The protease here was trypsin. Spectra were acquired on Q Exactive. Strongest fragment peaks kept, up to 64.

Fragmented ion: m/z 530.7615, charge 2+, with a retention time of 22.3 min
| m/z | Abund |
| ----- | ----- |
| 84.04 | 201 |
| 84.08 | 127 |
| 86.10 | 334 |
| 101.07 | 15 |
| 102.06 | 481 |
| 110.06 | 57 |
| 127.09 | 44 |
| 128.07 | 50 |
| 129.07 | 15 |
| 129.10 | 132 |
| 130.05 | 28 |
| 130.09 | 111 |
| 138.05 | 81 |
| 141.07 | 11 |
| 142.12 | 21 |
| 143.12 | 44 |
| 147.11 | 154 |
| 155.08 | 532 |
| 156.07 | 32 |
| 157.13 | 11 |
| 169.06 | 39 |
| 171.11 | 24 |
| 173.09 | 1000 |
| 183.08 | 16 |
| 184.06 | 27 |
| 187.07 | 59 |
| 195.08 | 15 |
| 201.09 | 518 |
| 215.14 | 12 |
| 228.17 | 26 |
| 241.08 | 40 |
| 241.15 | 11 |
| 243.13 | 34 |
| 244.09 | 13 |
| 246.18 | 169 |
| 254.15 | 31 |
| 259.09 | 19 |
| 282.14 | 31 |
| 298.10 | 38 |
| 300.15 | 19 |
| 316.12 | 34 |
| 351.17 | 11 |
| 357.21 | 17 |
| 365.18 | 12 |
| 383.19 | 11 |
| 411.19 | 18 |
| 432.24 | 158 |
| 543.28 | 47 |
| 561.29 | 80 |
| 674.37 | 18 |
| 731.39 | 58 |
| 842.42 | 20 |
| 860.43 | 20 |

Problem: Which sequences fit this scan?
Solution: AEEGLEGEVK - 99%

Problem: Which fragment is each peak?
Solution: 147.11 [y_1 +K] | 246.18 [y_2 +V] | 432.24 [y_4 +GE] | 561.29 [y_5 +E] | 674.37 [y_6 +L] | 731.39 [y_7 +G] | 860.43 [y_8 +E] | 201.09 [b_2 +AE] | 129.10 [y_1-H2O] | 130.09 [y_1-NH3] | 228.17 [y_2-H2O] | 357.21 [y_3-H2O] | 543.28 [y_5-H2O] | 842.42 [y_8-H2O] | 183.08 [b_2-H2O] | 173.09 [a_2] | 143.12 [internal GL-CO] | 169.06 [internal EG-H2O] | 171.11 [internal GL] | 187.07 [internal EG] | 215.14 [internal LE-CO] | 241.08 [internal EE-H2O] | 243.13 [internal LE] | 259.09 [internal EE] | 282.14 [internal EGL-H2O] | 298.10 [internal EEG-H2O] | 300.15 [internal EGL] | 316.12 [internal EEG] | 84.04 [imm E-H2O] | 84.08 [imm K-NH3] | 86.10 [imm L/I] | 102.06 [imm E]

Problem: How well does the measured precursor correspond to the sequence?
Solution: Compared with the calculated m/z (530.7615), the error amounts to 0.0 ppm.

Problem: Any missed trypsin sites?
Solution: No, none.